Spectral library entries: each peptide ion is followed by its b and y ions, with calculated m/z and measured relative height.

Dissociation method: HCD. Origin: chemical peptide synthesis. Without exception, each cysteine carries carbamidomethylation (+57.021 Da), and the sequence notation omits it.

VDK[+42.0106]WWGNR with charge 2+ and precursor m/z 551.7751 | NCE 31
175.1190 12 y1
215.1026 9 b2
289.1619 5 y2
346.1833 54 y3
385.2082 51 b3
444.7274 12 y6++
532.2626 98 y4
571.2875 10 b4
718.3420 100 y5
888.4475 33 y6
1003.4744 41 y7

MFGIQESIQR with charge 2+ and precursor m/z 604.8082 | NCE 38
175.1190 34 y1
279.1162 54 b2
303.1775 17 y2
336.1376 89 b3
380.7010 1 y6++
416.2616 9 y3
449.2217 1 b4
503.2936 51 y4
632.3362 48 y5
760.3948 90 y6
873.4789 15 y7
930.5003 100 y8
1077.5687 18 y9

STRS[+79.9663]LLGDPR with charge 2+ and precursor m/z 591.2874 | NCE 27
175.1190 2 y1
272.1717 100 y2
738.3546 1 b6
910.4030 61 b8

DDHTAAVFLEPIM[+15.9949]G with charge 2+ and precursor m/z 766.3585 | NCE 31
223.0747 79 y2
336.1588 10 y3
368.1201 6 b3
433.2115 100 y4
469.1678 11 b4
485.7351 5 b9++
540.2049 18 b5
550.2563 5 b10++
562.2542 11 y5
598.7828 2 b11++
611.2420 49 b6
675.3382 2 y6
710.3104 57 b7
822.4066 2 y7
857.3788 38 b8
970.4629 26 b9
1099.5055 43 b10
1196.5582 3 b11
1309.6423 4 b12

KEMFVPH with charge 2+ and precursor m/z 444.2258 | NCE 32
156.0768 43 y1
253.1295 100 y2
258.1448 5 b2
352.1979 5 y3
389.1853 2 b3
499.2664 2 y4
536.2537 6 b4
630.3068 5 y5
635.3221 9 b5
732.3749 2 b6
759.3494 4 y6

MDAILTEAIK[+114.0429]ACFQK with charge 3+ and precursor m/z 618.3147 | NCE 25
147.1128 14 y1
247.0747 58 b2
275.1714 6 y2
318.1118 53 b3
422.2398 8 y3
431.1959 16 b4
448.2263 20 y6++
504.7684 20 y7++
540.2869 16 y8++
582.2704 19 y4
604.8082 7 y9++
653.3076 45 y5
655.3321 33 y10++
711.8741 100 y11++
768.4161 38 y12++
803.9347 90 y13++
845.4073 11 b8
861.4482 82 y14++
895.4454 43 y6
958.4914 10 b9
1008.5295 15 y7
1079.5667 19 y8
1208.6093 11 y9
1309.6569 11 y10

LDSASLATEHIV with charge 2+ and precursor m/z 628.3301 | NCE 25
118.0863 2 y1
229.1183 84 b2
231.1703 8 y2
316.1503 36 b3
368.2292 20 y3
387.1874 17 b4
435.2400 4 y8++
474.2195 17 b5
497.2718 13 y4
513.2485 17 b10++
514.2745 10 y10++
569.7906 13 b11++
571.7880 2 y11++
587.3035 14 b6
598.3195 56 y5
658.3406 10 b7
669.3566 100 y6
759.3883 2 b8
782.4407 46 y7
869.4727 86 y8
940.5098 21 y9
1025.4899 11 b10
1027.5419 60 y10
1138.5739 1 b11
1142.5688 21 y11

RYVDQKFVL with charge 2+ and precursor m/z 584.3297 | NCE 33
132.1019 3 y1
231.1703 16 y2
320.1717 4 b2
395.7140 7 b6++
419.2401 19 b3
469.2481 100 b7++
506.3337 1 y4
518.7823 48 b8++
534.2671 96 b4
662.3256 71 b5
790.4206 83 b6
937.4890 22 b7
1036.5575 1 b8